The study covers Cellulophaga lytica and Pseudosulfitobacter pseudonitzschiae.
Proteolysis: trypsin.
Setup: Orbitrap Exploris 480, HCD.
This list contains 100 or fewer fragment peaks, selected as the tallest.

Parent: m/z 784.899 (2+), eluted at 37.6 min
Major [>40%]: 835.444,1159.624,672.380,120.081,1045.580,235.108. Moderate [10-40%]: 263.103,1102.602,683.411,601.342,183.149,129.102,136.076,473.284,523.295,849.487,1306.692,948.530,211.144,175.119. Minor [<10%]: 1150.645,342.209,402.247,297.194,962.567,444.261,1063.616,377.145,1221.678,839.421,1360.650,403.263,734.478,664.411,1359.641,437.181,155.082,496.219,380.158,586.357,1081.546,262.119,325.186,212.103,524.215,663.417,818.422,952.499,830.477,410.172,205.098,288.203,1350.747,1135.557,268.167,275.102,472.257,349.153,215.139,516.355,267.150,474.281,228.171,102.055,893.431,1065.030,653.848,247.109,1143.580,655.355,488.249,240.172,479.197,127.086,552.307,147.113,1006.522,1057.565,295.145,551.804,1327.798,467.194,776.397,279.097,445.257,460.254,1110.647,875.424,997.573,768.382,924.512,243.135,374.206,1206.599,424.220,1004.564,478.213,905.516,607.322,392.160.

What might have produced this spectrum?
DFFGGPIYAQANLR (confidence 99%)

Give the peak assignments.
y1 = 175.119, y2 = 288.203, y3 = 402.247, y4 = 473.284, y5 = 601.342, y6 = 672.380, y7 = 835.444, y8 = 948.530, y9 = 1045.580, y9++ = 523.295, y10 = 1102.602, y10++ = 551.804, y11 = 1159.624, y12 = 1306.692, y12++ = 653.848, b2 = 263.103, b3 = 410.172, b4 = 467.194, b5 = 524.215, y6-NH3 = 655.355, y7-NH3 = 818.422, b3-H2O = 392.160, a2 = 235.108, a5 = 496.219, int. GP-CO = 127.086, int. GP = 155.082, int. PI-CO = 183.149, int. FG = 205.098, int. PI = 211.144, int. GGP = 212.103, int. FGG = 262.119, int. FF-CO = 267.150, int. GPI = 268.167, int. FF = 295.145, int. GGPI = 325.186, int. PIY = 374.206, imm(F) = 120.081, imm(Y) = 136.076, y10++ iso1 = 552.307

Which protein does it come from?
Aerotolerance-related exported protein (Celly_1145, F0RFM5, Cellulophaga lytica), residues 249 to 262.

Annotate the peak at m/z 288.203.
The peak at m/z 288.203 is y2: the last 2 residues (LR), charge 1+.

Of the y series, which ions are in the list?
y1, y2, y3, y4, y5, y6, y7, y8, y9, y10, y11 and y12.